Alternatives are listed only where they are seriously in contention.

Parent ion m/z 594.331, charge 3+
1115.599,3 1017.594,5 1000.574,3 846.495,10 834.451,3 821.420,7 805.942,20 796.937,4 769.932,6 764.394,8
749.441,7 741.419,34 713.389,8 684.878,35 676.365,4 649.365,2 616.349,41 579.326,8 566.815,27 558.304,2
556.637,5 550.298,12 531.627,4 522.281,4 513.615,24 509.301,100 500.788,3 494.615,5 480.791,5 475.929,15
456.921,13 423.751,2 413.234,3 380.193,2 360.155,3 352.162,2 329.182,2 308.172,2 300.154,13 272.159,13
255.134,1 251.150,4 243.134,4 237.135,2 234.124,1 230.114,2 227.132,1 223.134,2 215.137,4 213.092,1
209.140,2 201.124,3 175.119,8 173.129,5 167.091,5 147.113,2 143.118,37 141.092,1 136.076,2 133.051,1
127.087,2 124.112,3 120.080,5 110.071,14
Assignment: [Carbamidomethyl]-LELHVDGPPPRPQLR
Chance of being right: 60%
Runners-up: LE[Carbamidomethyl]LHVDGPPPRPQLR (prob. 10%)
Localization is not certain.
Observed mass: 1779.971 Da
Annotated peaks, taking the likeliest candidate: 110.071 = Imm-H, 143.118 = a1, 175.119 = y1, 209.140 = int HV-CO, 215.137 = int EL-CO, 237.135 = int HV, 243.134 = int EL, 251.150 = int LH, 272.159 = a2, 300.154 = b2, 352.162 = int HVD, 380.193 = int ELH, 423.751 = y7-NH3++, 456.921 = y12+++, 480.791 = y8++, 494.615 = y13+++, 500.788 = y9-NH3++, 509.301 = y9++, 550.298 = b4, 558.304 = y10-NH3++, 566.815 = y10++, 616.349 = y11++, 649.365 = b5, 676.365 = y12-NH3++, 684.878 = y12++, 741.419 = y13++, 749.441 = y6-NH3, 764.394 = b6, 796.937 = y14-H2O++, 805.942 = y14++, 821.420 = b7, 846.495 = y7-NH3, 1000.574 = y9-NH3, 1017.594 = y9, 1115.599 = y10-NH3

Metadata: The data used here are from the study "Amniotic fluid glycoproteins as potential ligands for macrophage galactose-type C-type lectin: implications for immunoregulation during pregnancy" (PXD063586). The sample was obtained from Homo sapiens. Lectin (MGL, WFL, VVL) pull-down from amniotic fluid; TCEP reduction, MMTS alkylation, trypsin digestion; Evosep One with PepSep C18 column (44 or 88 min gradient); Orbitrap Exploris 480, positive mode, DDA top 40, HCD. Recorded for this sample: material: amniotic fluid. The protein sample was treated with trypsin for digestion. These spectra were measured on Orbitrap Exploris 480.